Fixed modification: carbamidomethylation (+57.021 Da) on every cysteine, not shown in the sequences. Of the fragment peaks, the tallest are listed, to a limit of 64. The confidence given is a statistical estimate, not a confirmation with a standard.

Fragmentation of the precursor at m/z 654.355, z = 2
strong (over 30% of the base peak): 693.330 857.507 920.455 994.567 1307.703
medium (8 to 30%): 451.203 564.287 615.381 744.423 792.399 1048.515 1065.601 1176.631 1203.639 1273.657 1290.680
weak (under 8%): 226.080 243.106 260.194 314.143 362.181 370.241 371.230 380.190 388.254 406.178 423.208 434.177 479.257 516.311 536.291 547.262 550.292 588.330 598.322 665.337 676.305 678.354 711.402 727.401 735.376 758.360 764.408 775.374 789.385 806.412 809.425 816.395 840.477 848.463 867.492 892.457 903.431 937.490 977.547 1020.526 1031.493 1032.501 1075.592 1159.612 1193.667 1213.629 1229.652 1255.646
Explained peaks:
| m/z | ion |
|---|---|
| 226.080 | b2-NH3 |
| 243.106 | b2 |
| 260.194 | y2 |
| 314.143 | b3 |
| 362.181 | int(HLE-H2O) |
| 370.241 | y3-H2O |
| 371.230 | y3-NH3 |
| 380.190 | int(HLE) |
| 388.254 | y3 |
| 423.208 | a4 |
| 434.177 | b4-NH3 |
| 451.203 | b4 |
| 479.257 | int(HLEV) |
| 516.311 | y4 |
| 536.291 | a5 |
| 547.262 | b5-NH3 |
| 564.287 | b5 |
| 588.330 | y10-H2O 2+ |
| 615.381 | y5 |
| 665.337 | a6 |
| 676.305 | b6-NH3 |
| 693.330 | b6 |
| 727.401 | y6-NH3 |
| 744.423 | y6 |
| 764.408 | a7 |
| 775.374 | b7-NH3 |
| 792.399 | b7 |
| 840.477 | y7-NH3 |
| 857.507 | y7 |
| 892.457 | a8 |
| 903.431 | b8-NH3 |
| 920.455 | b8 |
| 977.547 | y8-NH3 |
| 994.567 | y8 |
| 1031.493 | b9-NH3 |
| 1032.501 | b9-NH3 M+1 |
| 1048.515 | b9 |
| 1065.601 | y9 |
| 1176.631 | y10-NH3 |
| 1193.667 | y10 |
| 1307.703 | p |
Match: NQAHLEVQQLK
Est. probability: 99%
Other possibilities: none
PTMs: none; Calculated monoisotopic mass: 1306.6993 Da; Matched intensity: 78%; Bond coverage: 9 of 10; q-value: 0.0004; Cleavage: one end was not made by the enzyme; Order not shown by the fragments: L10-K11

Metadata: The sample originates from Mus musculus. Sample details: material: sperm from caudal epididymis; time: 8 weeks old; multiplexed genotypes: Tmem232 knockout and wild type. Enzyme: trypsin. Tandem mass spectra were obtained on timsTOF Pro. Multiply charged fragments may be listed at their singly charged m/z, since the data were charge-deconvoluted.